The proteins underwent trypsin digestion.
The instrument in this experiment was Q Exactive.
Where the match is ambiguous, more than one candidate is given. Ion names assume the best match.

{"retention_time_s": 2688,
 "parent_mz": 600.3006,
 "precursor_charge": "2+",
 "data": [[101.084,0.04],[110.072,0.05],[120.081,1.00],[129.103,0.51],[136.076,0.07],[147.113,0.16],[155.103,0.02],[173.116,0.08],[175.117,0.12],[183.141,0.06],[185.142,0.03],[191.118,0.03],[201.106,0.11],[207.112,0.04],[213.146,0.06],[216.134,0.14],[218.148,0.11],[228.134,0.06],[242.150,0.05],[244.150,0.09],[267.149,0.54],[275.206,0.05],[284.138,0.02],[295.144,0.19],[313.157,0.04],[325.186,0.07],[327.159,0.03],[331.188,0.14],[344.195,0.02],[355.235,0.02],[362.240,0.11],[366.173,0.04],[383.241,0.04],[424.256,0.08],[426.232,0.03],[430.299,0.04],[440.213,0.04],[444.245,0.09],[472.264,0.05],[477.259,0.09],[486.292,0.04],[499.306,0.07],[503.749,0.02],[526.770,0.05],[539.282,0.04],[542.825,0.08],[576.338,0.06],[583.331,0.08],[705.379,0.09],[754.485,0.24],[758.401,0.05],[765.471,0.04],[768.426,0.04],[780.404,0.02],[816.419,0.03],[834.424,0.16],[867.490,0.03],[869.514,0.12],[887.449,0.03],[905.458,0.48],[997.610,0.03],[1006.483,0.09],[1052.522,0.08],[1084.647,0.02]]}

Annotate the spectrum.
147.113 (y1) | 275.206 (y2) | 362.240 (y3) | 477.259 (y4) | 576.338 (y5) | 705.379 (y6) | 834.424 (y7) | 905.458 (y8) | 1052.522 (y9) | 526.770 (y9++) | 295.144 (b2) | 129.103 (y1-H2O) | 816.419 (y7-H2O) | 887.449 (y8-H2O) | 267.149 (a2) | 216.134 (int. SK) | 120.081 (imm F)

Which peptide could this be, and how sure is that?
FFAEEVDSKK (confidence 99%)
Probable co-eluting peptide: LSKDPNIVIAK (2+), giving 218.148 (y2) | 444.245 (b4) | 754.485 (y7) | 768.426 (b7) | 867.490 (b8) | 869.514 (y8) | 997.610 (y9)